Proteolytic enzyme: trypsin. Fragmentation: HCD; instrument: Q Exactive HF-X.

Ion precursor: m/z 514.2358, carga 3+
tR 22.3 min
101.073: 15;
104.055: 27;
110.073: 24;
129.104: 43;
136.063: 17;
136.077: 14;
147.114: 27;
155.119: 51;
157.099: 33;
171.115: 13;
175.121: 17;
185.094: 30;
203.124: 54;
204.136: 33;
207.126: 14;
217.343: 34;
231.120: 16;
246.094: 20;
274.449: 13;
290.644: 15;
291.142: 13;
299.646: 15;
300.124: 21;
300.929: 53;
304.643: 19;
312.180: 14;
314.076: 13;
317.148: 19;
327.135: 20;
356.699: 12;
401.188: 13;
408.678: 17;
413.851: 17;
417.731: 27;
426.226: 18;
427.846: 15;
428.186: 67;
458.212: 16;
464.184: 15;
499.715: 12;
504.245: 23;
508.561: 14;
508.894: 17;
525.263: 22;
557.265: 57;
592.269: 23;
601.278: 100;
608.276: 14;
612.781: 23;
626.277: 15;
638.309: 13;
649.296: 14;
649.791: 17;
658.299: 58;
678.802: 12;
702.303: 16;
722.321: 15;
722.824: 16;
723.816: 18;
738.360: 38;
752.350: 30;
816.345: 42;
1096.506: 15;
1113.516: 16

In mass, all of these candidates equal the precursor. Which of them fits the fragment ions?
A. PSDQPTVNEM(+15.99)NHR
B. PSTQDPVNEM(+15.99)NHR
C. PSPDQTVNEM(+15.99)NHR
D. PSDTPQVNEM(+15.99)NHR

PSDQPTVNEM(+15.99)NHR, candidate A. b and y ions matched in the spectrum: 15 for A, 11 for B, 11 for C and 12 for D.

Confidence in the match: 99%
Peak annotations: y(1) at 175.121; y(2) at 312.180; y(3) at 426.226; y(5) at 702.303; y(6) at 816.345; y(6)²⁺ at 408.678; y(7)²⁺ at 458.212; y(9) at 1113.516; y(9)²⁺ at 557.265; y(11)²⁺ at 678.802; y(12)²⁺ at 722.321; b(2) at 185.094; b(3) at 300.124; b(4) at 428.186; b(6) at 626.277; y(5)-CH4SO at 638.309; y(6)-CH4SO at 752.350; y(9)-NH3 at 1096.506; y(9)-CH4SO²⁺ at 525.263; y(10)-NH3²⁺ at 612.781; b(6)-H2O at 608.276; a(2) at 157.099; p-NH3³⁺ at 508.561; immonium Q at 101.073; immonium M at 104.055; immonium H at 110.073; p-NH3³⁺+i at 508.894; y(12)²⁺+i at 722.824